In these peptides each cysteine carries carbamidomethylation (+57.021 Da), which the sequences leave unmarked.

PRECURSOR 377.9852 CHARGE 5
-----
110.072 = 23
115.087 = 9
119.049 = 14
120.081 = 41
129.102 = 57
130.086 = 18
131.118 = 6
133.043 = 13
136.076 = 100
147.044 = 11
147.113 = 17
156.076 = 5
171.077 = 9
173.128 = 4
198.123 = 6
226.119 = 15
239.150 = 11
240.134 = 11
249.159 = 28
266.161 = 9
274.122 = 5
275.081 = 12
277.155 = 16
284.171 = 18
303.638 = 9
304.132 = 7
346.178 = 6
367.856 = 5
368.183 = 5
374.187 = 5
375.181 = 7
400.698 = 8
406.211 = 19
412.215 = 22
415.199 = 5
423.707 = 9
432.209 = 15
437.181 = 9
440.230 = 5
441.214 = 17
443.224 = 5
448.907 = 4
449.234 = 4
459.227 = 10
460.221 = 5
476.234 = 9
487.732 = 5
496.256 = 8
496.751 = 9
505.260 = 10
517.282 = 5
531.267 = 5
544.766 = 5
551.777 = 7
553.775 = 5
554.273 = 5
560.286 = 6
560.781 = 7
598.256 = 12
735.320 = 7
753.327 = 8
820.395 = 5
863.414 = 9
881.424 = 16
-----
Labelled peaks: {"y1 +K": 147.113, "y2 +H": 284.171, "y7": 881.424, "y7^2": 441.214, "y8^2 +K": 505.260, "y10^3 +PQ": 412.215, "b2 +YL": 277.155, "b3 +C": 437.181, "b9^2": 551.777, "y1-H2O": 129.102, "y1-NH3": 130.086, "y2-H2O": 266.161, "y7-H2O": 863.414, "y7-H2O^2": 432.209, "y8-H2O^2": 496.256, "y8-NH3^2": 496.751, "y9-H2O^2": 560.286, "y9-NH3^2": 560.781, "a2": 249.159, "PQ-CO internal": 198.123, "PQ internal": 226.119, "LC internal": 274.122, "CN internal": 275.081, "PNDRD internal": 598.256, "PNDRDH internal": 735.320, "immonium H": 110.072, "immonium C(cam)": 133.043, "immonium Y": 136.076}
Rank 1: YLCNTPQKPNDRDHK 0.99
Formula: C79H124N26O26S
Theoretical neutral mass: 1884.8901 Da
Mass error: -0.2 ppm
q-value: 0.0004
Species: Mus musculus
Neutral mass: 1884.890 Da

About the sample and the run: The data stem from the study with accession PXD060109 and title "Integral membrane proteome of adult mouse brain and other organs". Source organism: Mus musculus. Membrane preparations extracted with 100 mM Na2CO3 pH 11, pellets solubilized in ComplexioLyte91, short SDS-PAGE, in-gel tryptic digestion; nanoLC C18 reversed-phase, LTQ Orbitrap XL (also Q Exactive HF-X), label-free quantification. Recorded for this sample: genotype: wild type; material: kidney; extract: integral membrane fraction (carbonate-extracted); time: adult. The sample was digested using trypsin.